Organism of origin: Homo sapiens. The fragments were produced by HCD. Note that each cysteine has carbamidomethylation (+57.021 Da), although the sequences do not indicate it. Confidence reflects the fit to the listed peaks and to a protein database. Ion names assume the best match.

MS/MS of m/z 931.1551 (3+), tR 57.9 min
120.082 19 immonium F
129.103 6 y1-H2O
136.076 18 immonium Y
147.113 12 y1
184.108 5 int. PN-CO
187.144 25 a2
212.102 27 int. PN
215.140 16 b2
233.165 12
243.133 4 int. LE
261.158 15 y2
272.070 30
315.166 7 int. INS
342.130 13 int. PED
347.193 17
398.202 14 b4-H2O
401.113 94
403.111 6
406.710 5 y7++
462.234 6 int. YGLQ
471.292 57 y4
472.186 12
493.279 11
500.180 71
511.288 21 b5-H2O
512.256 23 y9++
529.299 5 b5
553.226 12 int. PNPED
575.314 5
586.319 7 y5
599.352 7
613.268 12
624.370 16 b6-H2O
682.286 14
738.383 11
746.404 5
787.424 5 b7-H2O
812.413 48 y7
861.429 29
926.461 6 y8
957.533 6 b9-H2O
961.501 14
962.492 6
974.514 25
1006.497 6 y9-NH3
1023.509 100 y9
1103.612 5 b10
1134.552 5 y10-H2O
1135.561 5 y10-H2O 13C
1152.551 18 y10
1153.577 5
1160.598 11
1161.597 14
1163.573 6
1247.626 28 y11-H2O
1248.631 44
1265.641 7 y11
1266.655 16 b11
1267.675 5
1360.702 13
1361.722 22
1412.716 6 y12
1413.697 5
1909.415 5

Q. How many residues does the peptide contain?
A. Residues: 24.

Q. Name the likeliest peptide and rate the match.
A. TINSIIYGLQYLFLEPNPEDPLNK
Match probability: 0.99

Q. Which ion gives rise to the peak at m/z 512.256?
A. Identity of m/z 512.256: y9++ - the last 9 residues (PNPEDPLNK), charge 2+.